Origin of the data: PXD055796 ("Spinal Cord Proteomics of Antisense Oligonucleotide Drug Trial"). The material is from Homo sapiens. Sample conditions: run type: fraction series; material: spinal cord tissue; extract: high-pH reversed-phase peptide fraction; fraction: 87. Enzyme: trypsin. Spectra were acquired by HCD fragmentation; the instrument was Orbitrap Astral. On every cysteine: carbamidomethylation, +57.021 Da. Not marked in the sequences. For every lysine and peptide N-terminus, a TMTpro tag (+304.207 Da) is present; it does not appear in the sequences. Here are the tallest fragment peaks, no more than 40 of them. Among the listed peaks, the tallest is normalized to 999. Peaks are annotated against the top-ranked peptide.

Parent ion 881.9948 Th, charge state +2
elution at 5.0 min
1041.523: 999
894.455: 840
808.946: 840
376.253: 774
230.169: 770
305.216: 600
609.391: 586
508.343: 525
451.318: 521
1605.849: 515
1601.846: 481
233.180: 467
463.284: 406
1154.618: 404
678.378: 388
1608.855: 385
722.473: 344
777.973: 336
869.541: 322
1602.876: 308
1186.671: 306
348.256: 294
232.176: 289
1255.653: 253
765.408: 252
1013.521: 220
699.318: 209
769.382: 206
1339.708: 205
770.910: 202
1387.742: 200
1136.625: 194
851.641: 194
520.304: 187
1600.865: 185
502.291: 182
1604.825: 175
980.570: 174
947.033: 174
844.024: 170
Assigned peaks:
451.318 → y1
508.343 → y2
609.391 → y3
722.473 → y4
869.541 → y5
1186.671 → y8
1387.742 → y11
376.253 → b1
463.284 → b2
520.304 → b3
678.378 → b5
765.408 → b6
894.455 → b7
1041.523 → b8
1154.618 → b9
1255.653 → b10
980.570 → y6-18
502.291 → b3-18
348.256 → a1
1013.521 → a8
305.216 → tag ion
Rank 1: ASGGTSEFITGK
Posterior probability: 99%
PTMs: only the fixed ones | Chemical formula: C65[13C]14H129N15[15N]4O25 | Theoretical neutral mass: 1761.9758 Da | Mass error: -0.4 ppm | Bond coverage: 11 of 11 | Precursor neutral mass: 1761.975 Da